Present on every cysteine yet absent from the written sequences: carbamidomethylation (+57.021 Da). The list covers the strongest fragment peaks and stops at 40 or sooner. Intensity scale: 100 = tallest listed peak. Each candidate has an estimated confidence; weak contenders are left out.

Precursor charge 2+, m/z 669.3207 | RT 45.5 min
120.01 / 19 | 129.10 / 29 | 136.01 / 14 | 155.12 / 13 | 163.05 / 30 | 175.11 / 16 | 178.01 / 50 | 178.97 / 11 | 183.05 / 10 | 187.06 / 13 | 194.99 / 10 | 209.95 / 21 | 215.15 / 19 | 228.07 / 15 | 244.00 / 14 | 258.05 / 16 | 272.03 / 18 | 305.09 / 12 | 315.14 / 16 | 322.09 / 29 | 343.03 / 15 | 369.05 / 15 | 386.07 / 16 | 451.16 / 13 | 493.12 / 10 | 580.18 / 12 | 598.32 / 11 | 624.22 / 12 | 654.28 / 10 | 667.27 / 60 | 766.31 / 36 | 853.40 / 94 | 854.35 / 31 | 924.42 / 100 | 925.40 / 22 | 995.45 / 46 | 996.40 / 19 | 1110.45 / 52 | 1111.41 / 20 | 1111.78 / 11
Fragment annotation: 175.11 y1+, 322.09 y2+, 451.16 y3+, 580.18 y4+, 667.27 y5+, 766.31 y6+, 853.40 y7+, 924.42 y8+, 995.45 y9+, 1110.45 y10+, 129.10 b2+, 228.07 b3+, 343.03 b4+, 305.09 y2-NH3+, 315.14 a4+, 386.07 a5+, 120.01 Imm-F, 854.35 y7+ isotope, 925.40 y8+ isotope, 996.40 y9+ isotope, 1111.41 y10+ isotope
Candidates, best first:
1. AGVDAASVSEEFR - high
Modified residues: none
Formula: C56H88N16O22
Precursor mass error: +0.7 ppm
Intensity explained: 69%
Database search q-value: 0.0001
Measured neutral mass: 1336.627 Da
Residues whose order the peaks leave open: A1-G2

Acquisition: Digestion protease: trypsin. MS/MS fragmentation: HCD. Fragments were measured at unit resolution, so match them within 0.5 m/z.